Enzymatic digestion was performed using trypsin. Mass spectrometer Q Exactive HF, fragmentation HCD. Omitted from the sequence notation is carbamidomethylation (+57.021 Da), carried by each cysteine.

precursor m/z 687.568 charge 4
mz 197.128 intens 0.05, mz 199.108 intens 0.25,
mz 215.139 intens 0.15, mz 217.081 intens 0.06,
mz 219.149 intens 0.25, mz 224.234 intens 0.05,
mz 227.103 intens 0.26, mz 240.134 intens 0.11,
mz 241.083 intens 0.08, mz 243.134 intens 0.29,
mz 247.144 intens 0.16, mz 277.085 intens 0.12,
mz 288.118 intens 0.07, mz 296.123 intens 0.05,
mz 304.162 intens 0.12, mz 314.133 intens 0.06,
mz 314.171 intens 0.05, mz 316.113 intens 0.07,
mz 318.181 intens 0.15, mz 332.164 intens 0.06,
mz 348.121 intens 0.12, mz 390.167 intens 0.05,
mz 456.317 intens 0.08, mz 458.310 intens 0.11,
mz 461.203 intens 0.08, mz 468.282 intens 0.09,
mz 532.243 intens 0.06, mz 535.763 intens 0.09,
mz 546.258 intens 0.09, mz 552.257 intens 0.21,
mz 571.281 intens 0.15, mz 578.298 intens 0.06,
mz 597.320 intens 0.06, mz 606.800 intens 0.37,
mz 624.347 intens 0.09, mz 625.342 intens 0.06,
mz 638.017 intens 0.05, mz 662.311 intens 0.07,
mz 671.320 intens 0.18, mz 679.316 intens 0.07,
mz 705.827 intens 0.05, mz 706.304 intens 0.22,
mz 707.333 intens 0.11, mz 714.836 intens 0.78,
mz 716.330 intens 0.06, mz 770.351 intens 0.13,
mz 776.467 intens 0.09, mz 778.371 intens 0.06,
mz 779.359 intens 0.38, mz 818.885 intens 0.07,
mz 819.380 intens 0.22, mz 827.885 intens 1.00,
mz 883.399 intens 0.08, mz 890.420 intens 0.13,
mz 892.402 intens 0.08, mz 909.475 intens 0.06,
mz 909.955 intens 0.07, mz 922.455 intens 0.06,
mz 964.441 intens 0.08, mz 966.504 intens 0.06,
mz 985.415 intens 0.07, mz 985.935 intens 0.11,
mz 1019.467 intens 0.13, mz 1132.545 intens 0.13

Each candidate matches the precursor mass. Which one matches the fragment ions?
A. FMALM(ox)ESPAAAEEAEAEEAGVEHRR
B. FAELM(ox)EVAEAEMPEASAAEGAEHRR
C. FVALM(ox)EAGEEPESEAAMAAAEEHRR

Pick C, FVALM(ox)EAGEEPESEAAMAAAEEHRR.

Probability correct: 99%
Fragment ions:
* 199.11 = internal EP-CO
* 217.08 = internal ES
* 219.15 = a2
* 227.10 = internal EP
* 247.14 = b2
* 277.09 = internal M(ox)E
* 288.12 = internal SEA
* 296.12 = internal PES-H2O
* 314.13 = internal PES
* 316.11 = internal GEE
* 318.18 = b3
* 332.16 = internal ALM(ox)
* 348.12 = internal M(ox)EA
* 390.17 = internal LM(ox)E
* 461.20 = internal ALM(ox)E
* 468.28 = y3
* 535.76 = y9²⁺
* 552.26 = y15³⁺
* 571.28 = y10²⁺
* 578.30 = b5
* 597.32 = y4
* 606.80 = y11²⁺
* 662.31 = y12-H2O²⁺
* 671.32 = y12²⁺
* 705.83 = y13-H2O²⁺
* 707.33 = b6
* 714.84 = y13²⁺
* 770.35 = y14-H2O²⁺
* 778.37 = b7
* 779.36 = y14²⁺
* 818.89 = y15-H2O²⁺
* 819.38 = y15-NH3²⁺
* 827.89 = y15²⁺
* 883.40 = y16-H2O²⁺
* 892.40 = y16²⁺
* 922.46 = y8-NH3
* 964.44 = b9